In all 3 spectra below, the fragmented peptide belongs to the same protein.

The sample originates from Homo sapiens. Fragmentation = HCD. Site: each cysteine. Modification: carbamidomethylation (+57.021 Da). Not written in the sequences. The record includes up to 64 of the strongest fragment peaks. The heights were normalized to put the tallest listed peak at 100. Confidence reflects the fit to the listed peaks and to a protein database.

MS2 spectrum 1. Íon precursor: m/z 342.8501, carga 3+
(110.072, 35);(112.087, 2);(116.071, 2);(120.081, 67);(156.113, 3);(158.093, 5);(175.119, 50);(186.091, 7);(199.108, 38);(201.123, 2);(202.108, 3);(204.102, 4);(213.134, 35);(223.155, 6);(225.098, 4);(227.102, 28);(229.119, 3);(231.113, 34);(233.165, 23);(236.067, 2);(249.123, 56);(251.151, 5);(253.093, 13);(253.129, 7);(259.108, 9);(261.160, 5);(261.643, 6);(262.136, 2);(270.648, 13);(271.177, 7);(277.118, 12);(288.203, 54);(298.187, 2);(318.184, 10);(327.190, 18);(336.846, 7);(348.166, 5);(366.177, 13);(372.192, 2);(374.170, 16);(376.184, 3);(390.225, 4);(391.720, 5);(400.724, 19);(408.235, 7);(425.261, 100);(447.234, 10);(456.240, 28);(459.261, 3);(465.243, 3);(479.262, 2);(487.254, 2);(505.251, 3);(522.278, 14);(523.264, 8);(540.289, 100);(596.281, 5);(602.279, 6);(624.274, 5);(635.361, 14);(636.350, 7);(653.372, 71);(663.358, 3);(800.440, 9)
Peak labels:
y_1	175.12
y_2	288.20
y_3	425.26
y_3^2	213.13
y_4	540.29
y_4^2	270.65
y_5	653.37
y_5^2	327.19
y_6	800.44
y_6^2	400.72
y_7^2	465.24
b_2	227.10
b_3	374.17
b_4	487.25
b_5	602.28
y_1-NH3	158.09
y_2-NH3	271.18
y_3-NH3	408.24
y_4-H2O	522.28
y_4-NH3	523.26
y_4-H2O^2	261.64
y_4-NH3^2	262.14
y_5-H2O	635.36
y_5-NH3	636.35
y_5-H2O^2	318.18
y_6-H2O^2	391.72
y_7-H2O^2	456.24
a_2	199.11
a_4	459.26
p-H2O^3	336.85
internal LD-CO	201.12
internal HI-CO	223.16
internal DH-CO	225.10
internal LD	229.12
internal FL-CO	233.17
internal EF-CO	249.12
internal HI	251.15
internal DH	253.09
internal EF-H2O	259.11
internal FL	261.16
internal EF	277.12
internal LDH	366.18
internal FLD	376.18
internal LDHI	479.26
Imm-H	110.07
Imm-R-NH3	112.09
Imm-F	120.08
Top candidate: PEFLDHIR (very strong)

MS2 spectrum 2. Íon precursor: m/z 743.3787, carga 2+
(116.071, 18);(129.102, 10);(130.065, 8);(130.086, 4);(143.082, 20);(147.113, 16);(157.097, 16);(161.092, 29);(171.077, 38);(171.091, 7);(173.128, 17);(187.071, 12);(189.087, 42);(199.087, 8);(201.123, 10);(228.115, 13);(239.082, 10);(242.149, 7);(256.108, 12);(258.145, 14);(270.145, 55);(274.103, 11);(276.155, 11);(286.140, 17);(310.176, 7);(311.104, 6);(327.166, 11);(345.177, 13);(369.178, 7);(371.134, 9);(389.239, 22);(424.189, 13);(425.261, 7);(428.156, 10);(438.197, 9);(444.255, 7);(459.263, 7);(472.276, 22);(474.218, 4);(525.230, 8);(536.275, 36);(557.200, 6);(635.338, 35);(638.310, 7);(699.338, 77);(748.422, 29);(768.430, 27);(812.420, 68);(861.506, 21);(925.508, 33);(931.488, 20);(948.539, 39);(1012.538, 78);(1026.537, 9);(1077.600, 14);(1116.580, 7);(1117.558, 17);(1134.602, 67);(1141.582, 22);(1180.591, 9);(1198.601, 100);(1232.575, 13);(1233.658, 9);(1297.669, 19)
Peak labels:
y_1	147.11
y_2	276.16
y_3	389.24
y_4	536.28
y_5	699.34
y_6	812.42
y_7	925.51
y_8	1012.54
y_9	1141.58
y_10	1198.60
y_11	1297.67
b_2	189.09
b_4	345.18
b_5	474.22
y_1-H2O	129.10
y_1-NH3	130.09
y_2-H2O	258.15
y_4-CH4SO	472.28
y_5-CH4SO	635.34
y_6-CH4SO	748.42
y_7-CH4SO	861.51
y_8-CH4SO	948.54
y_10-CH4SO	1134.60
y_10-H2O	1180.59
b_2-H2O	171.08
b_3-H2O	270.15
b_4-H2O	327.17
a_2	161.09
internal VG	157.10
internal TV-CO	173.13
internal GE	187.07
internal TV	201.12
internal GES	274.10
internal VGE	286.14
internal YM(+15.99)	311.10
internal LYM(+15.99)	424.19
Top candidate: STVGESLLYM(+15.99)LEK (very strong)

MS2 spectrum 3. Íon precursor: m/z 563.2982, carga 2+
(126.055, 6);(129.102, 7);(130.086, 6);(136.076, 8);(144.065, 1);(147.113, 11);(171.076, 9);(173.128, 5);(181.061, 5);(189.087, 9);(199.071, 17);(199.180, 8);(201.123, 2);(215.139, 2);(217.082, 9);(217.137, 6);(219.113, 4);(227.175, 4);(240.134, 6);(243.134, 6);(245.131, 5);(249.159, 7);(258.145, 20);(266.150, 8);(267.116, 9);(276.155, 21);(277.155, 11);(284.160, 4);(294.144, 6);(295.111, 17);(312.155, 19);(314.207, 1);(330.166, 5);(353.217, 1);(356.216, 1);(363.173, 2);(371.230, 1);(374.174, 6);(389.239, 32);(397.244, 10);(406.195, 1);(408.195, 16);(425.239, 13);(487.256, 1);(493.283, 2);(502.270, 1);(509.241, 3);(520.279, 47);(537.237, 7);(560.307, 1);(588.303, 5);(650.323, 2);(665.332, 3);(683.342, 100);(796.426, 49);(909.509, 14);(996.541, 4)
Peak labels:
y_1	147.11
y_2	276.16
y_3	389.24
y_4	520.28
y_5	683.34
y_6	796.43
y_7	909.51
y_8	996.54
b_2	217.08
b_3	330.17
y_1-H2O	129.10
y_1-NH3	130.09
y_2-H2O	258.15
y_3-H2O	371.23
y_4-H2O	502.27
y_5-H2O	665.33
b_2-H2O	199.07
b_3-H2O	312.16
b_4-H2O	425.24
b_5-H2O	588.30
a_2	189.09
internal SL-CO	173.13
internal LL-CO	199.18
internal SL	201.12
internal LE-CO	215.14
internal ML-CO	217.14
internal LL	227.18
internal LE	243.13
internal ML	245.13
internal LY-CO	249.16
internal YM-CO	267.12
internal LY	277.16
internal YM	295.11
internal SLL	314.21
internal MLE	374.17
internal LYM	408.20
internal YMLE	537.24
Imm-Y	136.08
Top candidate: ESLLYMLEK (very strong)

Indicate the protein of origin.
Neuroglobin (NGB, Q9NPG2).

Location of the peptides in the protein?
PEFLDHIR (59-66), STVGESLLYMLEK (107-119), ESLLYMLEK (111-119).

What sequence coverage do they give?
Coverage = 21/151 residues = 14%.